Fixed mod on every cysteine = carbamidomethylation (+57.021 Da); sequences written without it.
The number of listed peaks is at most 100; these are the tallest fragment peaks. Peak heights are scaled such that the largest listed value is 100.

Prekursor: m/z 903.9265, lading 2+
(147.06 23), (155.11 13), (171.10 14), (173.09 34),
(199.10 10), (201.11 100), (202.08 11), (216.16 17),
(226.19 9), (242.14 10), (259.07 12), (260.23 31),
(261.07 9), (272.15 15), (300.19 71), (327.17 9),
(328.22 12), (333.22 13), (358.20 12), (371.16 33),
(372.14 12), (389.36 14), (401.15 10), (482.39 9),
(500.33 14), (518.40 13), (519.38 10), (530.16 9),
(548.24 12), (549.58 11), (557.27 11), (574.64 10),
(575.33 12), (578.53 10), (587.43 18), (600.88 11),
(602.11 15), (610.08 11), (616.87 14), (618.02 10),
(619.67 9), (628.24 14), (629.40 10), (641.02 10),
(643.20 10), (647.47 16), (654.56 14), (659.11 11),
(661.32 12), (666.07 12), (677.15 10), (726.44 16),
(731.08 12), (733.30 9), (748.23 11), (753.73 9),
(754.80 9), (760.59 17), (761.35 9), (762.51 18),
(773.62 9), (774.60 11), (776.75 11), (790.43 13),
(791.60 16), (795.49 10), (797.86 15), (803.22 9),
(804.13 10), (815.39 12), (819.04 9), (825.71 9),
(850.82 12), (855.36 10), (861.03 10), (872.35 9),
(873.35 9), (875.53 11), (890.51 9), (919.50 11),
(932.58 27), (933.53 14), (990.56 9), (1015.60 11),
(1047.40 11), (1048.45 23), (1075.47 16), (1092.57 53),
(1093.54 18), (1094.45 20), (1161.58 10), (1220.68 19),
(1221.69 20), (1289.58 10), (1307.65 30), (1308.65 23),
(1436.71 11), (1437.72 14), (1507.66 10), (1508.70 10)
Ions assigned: 147.06 is y1, 260.23 is y2, 389.36 is y3, 518.40 is y4, 647.47 is y5, 760.59 is y6, 875.53 is y7, 932.58 is y8, 1092.57 is y9, 1220.68 is y10, 1307.65 is y11, 654.56 is y11^2, 1436.71 is y12, 1507.66 is y13, 804.13 is y14^2, 201.11 is b2, 300.19 is b3, 371.16 is b4, 500.33 is b5, 587.43 is b6, 1289.58 is b12, 482.39 is b5-H2O, 173.09 is a2, 272.15 is a3, 372.14 is b4+i, 933.53 is y8+i, 1093.54 is y9+i, 1308.65 is y11+i, 1508.70 is y13+i
Proposed sequence: AEVAESKCGDLEEELK [0.99]
Matched intensity: 45%
Backbone bonds with an ion: 14 of 15
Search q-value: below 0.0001
From protein: Tropomyosin beta chain (Tpm2, P58774)
Organism: Mus musculus

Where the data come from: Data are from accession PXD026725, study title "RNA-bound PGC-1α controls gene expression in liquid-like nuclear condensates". The sample under study is from Mus musculus. Enzyme: trypsin. Fragment tolerance: 0.5 m/z.